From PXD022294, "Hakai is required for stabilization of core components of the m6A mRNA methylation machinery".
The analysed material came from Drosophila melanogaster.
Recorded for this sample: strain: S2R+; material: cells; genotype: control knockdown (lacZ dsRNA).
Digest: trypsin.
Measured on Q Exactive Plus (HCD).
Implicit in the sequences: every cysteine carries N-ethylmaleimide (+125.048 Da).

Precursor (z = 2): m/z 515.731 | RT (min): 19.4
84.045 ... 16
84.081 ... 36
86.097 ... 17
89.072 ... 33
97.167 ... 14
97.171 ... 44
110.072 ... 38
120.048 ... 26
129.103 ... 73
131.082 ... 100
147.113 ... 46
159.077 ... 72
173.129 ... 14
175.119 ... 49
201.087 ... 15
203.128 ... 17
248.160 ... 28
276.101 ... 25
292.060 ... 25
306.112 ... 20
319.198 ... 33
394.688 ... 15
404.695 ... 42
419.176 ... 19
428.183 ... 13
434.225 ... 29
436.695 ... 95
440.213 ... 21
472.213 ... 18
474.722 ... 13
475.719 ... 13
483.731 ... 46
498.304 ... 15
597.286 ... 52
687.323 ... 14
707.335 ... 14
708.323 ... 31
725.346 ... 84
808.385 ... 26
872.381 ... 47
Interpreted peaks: 147.113 (y1); 248.160 (y2); 319.198 (y3); 434.225 (y4); 597.286 (y5); 725.346 (y6); 872.381 (y7); 436.695 (y7++); 472.213 (y8++); 159.077 (b2); 306.112 (b3); 129.103 (y1-H2O); 707.335 (y6-H2O); 708.323 (y6-NH3); 808.385 (y7-CH4SO); 404.695 (y7-CH4SO++); 428.183 (y7-NH3++); 440.213 (y8-CH4SO++); 131.082 (a2); 483.731 (precursor-CH4SO++); 276.101 (internal M(ox)Q); 84.045 (Q-NH3 immonium); 84.081 (K-NH3 immonium)
First choice: SAM(ox)QYDATK
Match probability: 0.99
Formula: C42H67N11O17S | Calculated mass: 1029.4437 Da | Backbone bonds with an ion: 8 of 8 | Species: Drosophila melanogaster | Order not shown by the fragments: none